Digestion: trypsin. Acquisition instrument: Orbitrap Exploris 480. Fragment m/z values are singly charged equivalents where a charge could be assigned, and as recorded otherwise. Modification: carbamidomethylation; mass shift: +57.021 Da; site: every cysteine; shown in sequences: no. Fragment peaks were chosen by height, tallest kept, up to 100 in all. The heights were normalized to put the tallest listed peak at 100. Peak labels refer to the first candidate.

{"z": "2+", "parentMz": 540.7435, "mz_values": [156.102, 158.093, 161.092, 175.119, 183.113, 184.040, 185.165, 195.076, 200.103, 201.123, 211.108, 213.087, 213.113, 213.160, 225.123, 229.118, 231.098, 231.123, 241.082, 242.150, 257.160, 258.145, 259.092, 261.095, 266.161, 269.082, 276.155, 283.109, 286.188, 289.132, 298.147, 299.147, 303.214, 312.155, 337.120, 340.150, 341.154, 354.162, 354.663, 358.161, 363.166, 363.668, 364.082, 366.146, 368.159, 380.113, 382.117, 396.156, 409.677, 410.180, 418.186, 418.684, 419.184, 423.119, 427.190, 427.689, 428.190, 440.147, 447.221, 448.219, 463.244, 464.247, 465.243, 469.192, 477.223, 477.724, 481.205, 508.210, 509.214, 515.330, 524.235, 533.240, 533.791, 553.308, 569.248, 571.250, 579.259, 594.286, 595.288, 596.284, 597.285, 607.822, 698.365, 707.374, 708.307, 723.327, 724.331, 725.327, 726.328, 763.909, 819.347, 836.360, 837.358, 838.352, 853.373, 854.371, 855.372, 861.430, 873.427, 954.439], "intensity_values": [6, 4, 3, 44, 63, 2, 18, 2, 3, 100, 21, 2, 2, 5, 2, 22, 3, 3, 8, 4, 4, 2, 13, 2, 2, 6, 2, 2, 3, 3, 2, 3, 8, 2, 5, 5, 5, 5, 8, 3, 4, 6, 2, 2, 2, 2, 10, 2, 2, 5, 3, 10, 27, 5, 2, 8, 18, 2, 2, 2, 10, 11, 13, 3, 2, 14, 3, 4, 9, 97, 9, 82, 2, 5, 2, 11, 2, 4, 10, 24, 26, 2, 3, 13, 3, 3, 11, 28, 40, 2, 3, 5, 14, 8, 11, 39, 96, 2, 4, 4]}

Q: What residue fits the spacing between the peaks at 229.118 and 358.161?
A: Between the peaks lies a gap of 129.043, matching glutamate (E), for which the residue mass is 129.043.

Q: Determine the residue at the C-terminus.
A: The residue is arginine (R).

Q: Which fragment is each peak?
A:
ion	m/z
y1 +R	175.119
y2 +K	303.214
y3 +C	463.244
y4 +M	594.286
y5 +E	723.327
b2 +EV	229.118
b3 +E	358.161
y1-NH3	158.093
y2-NH3	286.188
y4-NH3(2+)	289.132
b2-H2O	211.108
b3-H2O	340.150
b4-H2O	469.192
a2	201.123

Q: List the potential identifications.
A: EVEEMCKR - firm

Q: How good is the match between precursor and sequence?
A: Theoretical m/z = 540.7443, thus error = -1.4 ppm.

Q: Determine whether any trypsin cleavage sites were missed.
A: missed=1; after K7.

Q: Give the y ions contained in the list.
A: y1, y2, y3, y4 and y5.